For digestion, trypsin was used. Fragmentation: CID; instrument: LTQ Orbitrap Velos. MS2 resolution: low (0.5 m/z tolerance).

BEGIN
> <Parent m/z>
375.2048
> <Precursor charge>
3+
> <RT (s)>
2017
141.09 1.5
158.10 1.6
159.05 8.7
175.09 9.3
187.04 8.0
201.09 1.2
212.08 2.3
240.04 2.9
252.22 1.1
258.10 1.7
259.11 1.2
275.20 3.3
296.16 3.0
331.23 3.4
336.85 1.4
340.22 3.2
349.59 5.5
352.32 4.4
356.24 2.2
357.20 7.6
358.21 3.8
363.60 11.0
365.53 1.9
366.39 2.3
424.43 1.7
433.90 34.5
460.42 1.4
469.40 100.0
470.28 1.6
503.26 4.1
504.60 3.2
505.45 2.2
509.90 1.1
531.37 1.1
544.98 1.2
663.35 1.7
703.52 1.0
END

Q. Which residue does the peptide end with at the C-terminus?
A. Lysine (K)

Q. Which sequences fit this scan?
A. DAAYSIIDKK [0.99]

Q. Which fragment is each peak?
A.
y8 2+: 469.40
y7 2+: 433.90
a2: 159.05
b2: 187.04
y6 2+: 352.32
y4: 503.26
y2: 275.20
b3-H2O: 240.04

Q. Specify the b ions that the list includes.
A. b2.

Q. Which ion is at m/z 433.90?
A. The identity of the m/z 433.90 peak is y7 2+: the last 7 residues (YSIIDKK), charge 2+.